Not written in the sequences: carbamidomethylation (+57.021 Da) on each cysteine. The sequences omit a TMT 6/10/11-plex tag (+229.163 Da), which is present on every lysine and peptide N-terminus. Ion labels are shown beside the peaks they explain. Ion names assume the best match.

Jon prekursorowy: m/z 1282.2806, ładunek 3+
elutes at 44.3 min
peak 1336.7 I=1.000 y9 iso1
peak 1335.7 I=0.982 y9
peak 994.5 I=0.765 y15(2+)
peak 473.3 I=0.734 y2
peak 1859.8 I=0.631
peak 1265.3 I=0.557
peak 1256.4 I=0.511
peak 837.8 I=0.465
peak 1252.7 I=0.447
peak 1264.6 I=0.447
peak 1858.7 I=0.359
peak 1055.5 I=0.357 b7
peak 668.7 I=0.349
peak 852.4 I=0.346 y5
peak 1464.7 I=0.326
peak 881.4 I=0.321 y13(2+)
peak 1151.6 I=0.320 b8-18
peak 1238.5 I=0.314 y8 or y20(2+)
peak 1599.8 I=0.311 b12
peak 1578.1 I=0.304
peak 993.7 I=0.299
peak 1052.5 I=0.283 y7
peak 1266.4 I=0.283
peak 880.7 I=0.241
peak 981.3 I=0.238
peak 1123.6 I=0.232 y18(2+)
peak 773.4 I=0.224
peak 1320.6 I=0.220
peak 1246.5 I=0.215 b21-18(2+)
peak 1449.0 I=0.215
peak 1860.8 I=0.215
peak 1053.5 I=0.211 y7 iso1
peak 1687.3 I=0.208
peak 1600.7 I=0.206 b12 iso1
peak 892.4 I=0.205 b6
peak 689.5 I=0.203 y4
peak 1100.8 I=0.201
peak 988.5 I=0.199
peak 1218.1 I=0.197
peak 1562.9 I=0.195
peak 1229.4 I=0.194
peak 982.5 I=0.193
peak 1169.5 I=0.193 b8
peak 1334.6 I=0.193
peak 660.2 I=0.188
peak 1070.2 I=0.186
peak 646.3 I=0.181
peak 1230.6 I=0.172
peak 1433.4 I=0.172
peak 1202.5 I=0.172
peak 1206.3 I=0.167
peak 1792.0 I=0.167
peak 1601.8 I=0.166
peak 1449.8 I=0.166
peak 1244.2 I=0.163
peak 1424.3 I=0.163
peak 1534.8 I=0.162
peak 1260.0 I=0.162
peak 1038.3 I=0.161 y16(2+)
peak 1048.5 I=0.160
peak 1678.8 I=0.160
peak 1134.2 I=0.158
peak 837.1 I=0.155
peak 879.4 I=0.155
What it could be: {"SEGFELYNNSTQNGSPESPQ[Deamidated]LPWAEYSEPK": 0.75, "SEGFELYNNSTQN[Deamidated]GSPESPQLPWAEYSEPK": 0.05}
Organism: Homo sapiens

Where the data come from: Material from Homo sapiens was analysed. Recorded for this sample: material: cells (streptavidin-enriched proximity-labeled proteins); genotype: doxycycline-inducible AT1R-APEX overexpression; extract: biotin-streptavidin enrichment; method: TMT multiplexed labeling, Orbitrap. Digest: trypsin. Fragmentation was carried out by CID. Fragment m/z values are accurate only to about 0.5.